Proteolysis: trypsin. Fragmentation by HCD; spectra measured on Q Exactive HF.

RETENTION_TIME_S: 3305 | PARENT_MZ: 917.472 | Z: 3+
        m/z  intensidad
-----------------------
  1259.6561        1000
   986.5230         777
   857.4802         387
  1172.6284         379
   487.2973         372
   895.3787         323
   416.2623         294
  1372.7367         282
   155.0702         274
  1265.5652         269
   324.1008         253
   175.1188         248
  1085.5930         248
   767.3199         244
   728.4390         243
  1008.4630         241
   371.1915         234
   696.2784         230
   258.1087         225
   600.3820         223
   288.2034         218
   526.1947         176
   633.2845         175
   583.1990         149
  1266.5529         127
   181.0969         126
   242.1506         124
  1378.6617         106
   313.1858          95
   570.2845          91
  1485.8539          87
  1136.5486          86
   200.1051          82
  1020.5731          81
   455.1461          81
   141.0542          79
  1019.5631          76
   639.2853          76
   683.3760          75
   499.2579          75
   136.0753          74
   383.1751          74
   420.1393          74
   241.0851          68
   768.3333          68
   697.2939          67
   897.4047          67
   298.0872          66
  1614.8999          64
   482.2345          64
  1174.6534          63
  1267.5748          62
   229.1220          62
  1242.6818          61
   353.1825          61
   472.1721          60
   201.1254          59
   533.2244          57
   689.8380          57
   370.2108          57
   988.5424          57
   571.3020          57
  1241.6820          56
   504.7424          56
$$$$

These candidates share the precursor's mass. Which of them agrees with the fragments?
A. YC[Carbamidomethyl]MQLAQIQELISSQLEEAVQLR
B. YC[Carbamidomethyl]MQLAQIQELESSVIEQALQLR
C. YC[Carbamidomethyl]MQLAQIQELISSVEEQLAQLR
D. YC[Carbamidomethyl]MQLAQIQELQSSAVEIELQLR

YC[Carbamidomethyl]MQLAQIQELISSVEEQLAQLR, choice C.

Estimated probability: 99%
Fragment assignments: 136.0753 = imm(Y), 175.1188 = y1, 242.1506 = QL internal, 258.1087 = QE internal, 288.2034 = y2, 313.1858 = QLA internal, 324.1008 = b2, 353.1825 = IQE-H2O internal, 370.2108 = QIQ internal, 371.1915 = IQE internal, 416.2623 = y3, 420.1393 = C[Carbamidomethyl]MQ internal, 455.1461 = b3, 487.2973 = y4, 533.2244 = C[Carbamidomethyl]MQL internal, 583.1990 = b4, 600.3820 = y5, 696.2784 = b5, 728.4390 = y6, 767.3199 = b6, 857.4802 = y7, 895.3787 = b7, 986.5230 = y8, 1008.4630 = b8, 1085.5930 = y9, 1172.6284 = y10, 1259.6561 = y11, 1265.5652 = b10, 1372.7367 = y12, 1378.6617 = b11